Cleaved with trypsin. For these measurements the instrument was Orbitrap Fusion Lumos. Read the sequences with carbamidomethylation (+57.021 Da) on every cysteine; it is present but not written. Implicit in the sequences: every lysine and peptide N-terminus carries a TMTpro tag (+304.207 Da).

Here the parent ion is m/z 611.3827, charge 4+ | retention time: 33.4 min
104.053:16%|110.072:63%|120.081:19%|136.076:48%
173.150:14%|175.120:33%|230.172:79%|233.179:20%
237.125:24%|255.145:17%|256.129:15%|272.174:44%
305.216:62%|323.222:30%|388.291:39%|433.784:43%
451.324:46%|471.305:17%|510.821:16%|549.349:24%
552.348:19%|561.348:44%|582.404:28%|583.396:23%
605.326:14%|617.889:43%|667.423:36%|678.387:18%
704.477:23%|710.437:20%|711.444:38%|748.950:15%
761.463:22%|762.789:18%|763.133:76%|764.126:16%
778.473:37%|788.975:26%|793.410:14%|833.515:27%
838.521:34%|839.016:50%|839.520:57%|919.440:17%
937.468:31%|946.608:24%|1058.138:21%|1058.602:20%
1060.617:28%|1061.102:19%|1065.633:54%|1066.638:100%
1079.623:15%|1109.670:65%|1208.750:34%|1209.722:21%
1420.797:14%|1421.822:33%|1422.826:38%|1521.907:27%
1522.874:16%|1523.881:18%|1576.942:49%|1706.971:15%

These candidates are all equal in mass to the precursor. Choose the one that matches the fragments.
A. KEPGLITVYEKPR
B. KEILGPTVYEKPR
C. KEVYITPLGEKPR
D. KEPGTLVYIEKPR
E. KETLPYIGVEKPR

Answer: D
The matched b and y ions number 8 for A, 7 for B, 7 for C, 15 for D and 7 for E.

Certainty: 0.99
Fragment ions: 136.076 immonium Y, 175.120 y(1)+, 255.145 y(2)-NH3+, 256.129 PGT internal, 272.174 y(2)+, 305.216 whole tag, 433.784 b(2)++, 510.821 b(4)++, 552.348 b(5)-H2O++, 561.348 b(5)++, 617.889 b(6)++, 667.423 b(7)++, 704.477 y(3)+, 748.950 b(8)++, 788.975 y(11)++, 833.515 y(4)+, 946.608 y(5)+, 1109.670 y(6)+, 1208.750 y(7)+, 1576.942 y(11)+